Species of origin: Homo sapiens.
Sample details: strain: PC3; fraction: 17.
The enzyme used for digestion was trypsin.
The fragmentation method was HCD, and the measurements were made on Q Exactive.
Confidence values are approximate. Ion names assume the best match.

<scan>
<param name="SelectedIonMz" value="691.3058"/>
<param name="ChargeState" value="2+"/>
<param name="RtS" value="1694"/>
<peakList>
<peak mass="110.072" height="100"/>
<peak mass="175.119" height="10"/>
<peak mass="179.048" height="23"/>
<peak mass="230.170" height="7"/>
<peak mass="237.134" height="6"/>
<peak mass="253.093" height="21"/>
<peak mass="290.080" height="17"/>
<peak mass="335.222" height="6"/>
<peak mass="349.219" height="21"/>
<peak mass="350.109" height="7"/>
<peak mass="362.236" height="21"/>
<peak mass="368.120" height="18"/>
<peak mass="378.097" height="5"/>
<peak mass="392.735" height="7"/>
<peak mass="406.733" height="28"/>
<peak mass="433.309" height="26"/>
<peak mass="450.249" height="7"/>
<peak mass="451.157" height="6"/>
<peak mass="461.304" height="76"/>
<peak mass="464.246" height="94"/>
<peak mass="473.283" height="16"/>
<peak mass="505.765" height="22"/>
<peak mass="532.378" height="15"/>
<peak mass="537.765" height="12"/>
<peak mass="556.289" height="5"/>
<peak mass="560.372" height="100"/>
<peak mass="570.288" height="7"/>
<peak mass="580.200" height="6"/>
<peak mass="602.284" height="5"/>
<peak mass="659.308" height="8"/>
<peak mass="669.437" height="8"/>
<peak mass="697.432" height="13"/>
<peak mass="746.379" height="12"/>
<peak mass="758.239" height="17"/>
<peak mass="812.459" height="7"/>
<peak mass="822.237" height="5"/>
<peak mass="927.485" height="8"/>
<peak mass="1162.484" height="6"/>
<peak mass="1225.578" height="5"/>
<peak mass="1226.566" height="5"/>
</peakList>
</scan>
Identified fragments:
imm. H: 110.07
y1: 179.05
int. VH: 237.13
int. HD: 253.09
y2-H2O: 290.08
b4^2: 349.22
b1: 362.24
int. HDD: 368.12
int. DDM(+15.99): 378.10
b5^2: 406.73
a2: 433.31
b2: 461.30
b6^2: 464.25
a3: 532.38
b7^2: 537.77
b3: 560.37
b8^2: 602.28
parent-CH4SO^2: 659.31
a4: 669.44
b4: 697.43
y6-CH4SO: 758.24
b5: 812.46
y6: 822.24
b6: 927.49
Putative IDs:
1. (+304.21)-GVVHDDM(+15.99)EC(+57.02) [0.99]
Elemental formula: C49[13C]7H89N13[15N]2O21S2
Monoisotopic mass: 1380.5974 Da
Matched intensity: 83%
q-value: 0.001
Taxon: Homo sapiens
Neutral mass: 1380.597 Da
Peptide ends: one end was not made by the enzyme